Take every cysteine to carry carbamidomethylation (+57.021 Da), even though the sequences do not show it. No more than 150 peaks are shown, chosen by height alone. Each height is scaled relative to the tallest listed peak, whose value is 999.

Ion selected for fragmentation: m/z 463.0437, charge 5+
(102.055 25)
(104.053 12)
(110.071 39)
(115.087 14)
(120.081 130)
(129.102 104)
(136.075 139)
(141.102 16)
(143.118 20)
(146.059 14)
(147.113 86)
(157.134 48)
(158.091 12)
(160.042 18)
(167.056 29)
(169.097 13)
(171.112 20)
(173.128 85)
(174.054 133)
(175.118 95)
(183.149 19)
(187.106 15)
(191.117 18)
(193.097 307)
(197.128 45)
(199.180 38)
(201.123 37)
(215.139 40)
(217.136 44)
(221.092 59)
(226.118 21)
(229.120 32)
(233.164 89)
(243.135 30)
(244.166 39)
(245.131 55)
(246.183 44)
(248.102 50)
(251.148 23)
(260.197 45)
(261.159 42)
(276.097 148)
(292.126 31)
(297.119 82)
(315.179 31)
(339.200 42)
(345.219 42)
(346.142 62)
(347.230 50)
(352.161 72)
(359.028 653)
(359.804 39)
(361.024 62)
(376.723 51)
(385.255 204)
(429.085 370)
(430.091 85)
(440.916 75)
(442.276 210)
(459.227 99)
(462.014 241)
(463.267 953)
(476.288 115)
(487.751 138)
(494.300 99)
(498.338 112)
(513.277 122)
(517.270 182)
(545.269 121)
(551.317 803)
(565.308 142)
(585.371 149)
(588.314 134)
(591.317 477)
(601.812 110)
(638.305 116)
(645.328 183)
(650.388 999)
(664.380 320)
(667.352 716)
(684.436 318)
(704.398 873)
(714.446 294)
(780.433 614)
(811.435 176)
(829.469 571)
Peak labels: 147.113: y1 | 487.751: y8(2+) | 545.269: y9(2+) | 601.812: y10(2+) | 645.328: y11(2+) | 315.179: b3 | 158.091: b3(2+) | 513.277: b5 | 667.352: b7 | 780.433: b8 | 129.102: y1-18 | 352.161: int DVH | 102.055: immonium E | 110.071: immonium H | 120.081: immonium F
Proposed peptide: TGRPTPGLLESIDVHFSDNKK
Confidence: probable, 90%
Next best: none
Formula: C101H163N29O33
Precursor mass error: -6.3 ppm
Intensity explained: 18%
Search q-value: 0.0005
Observed mass: 2310.182 Da
Stretches of unproven order: T1-R3, P4-T5, P6-G7, L9-E10, V14-K20

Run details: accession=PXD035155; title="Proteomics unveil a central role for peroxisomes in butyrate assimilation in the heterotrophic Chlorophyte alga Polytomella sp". Biological source: Polytomella sp. SAG 198.80. Sample details: strain: SAG 198.80; material: cells; medium: HBP medium with butyrate (1 gC/L); time: exponential growth phase. Enzyme: trypsin. The spectra were recorded on Q Exactive HF.